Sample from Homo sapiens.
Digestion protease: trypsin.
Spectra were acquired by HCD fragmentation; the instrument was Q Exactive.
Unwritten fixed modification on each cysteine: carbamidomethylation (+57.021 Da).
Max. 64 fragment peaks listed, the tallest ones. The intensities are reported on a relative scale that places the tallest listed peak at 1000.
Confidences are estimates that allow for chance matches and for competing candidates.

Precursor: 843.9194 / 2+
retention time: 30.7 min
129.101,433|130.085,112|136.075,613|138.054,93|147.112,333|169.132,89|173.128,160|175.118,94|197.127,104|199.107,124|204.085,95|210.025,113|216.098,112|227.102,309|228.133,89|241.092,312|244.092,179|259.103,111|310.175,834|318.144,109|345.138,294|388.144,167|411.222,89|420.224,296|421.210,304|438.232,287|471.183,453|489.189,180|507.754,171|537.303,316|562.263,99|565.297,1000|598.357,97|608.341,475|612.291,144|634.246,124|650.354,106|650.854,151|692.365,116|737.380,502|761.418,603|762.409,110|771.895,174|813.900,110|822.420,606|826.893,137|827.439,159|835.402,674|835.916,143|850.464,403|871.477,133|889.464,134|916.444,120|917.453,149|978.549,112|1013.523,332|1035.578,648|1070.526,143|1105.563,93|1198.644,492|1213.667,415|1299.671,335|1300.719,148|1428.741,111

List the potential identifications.
[+43.0058]-TNETYGKLEAVQYK (0.90)

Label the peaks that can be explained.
{"y1": 147.112, "y2": 310.175, "y3": 438.232, "y4": 537.303, "y5": 608.341, "y6": 737.380, "y7": 850.464, "y8": 978.549, "y9": 1035.578, "y10": 1198.644, "y11": 1299.671, "y11++": 650.354, "y12": 1428.741, "y13++": 771.895, "b2": 259.103, "b3": 388.144, "b4": 489.189, "y1-H2O": 129.101, "y1-NH3": 130.085, "y3-H2O": 420.224, "y3-NH3": 421.210, "b2-H2O": 241.092, "b4-H2O": 471.183, "b5-H2O": 634.246, "parent-NH3++": 835.402, "internal NE-CO": 216.098, "internal VQ": 228.133, "internal NE": 244.092, "internal NET": 345.138, "imm(Y)": 136.075, "y11++ isotope": 650.854}

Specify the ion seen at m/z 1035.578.
The ion y9 gives the peak at m/z 1035.578; it corresponds to the last 9 residues (GKLEAVQYK), charge 1+.

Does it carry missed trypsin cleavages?
No cut occurred after K7, so the count is 1.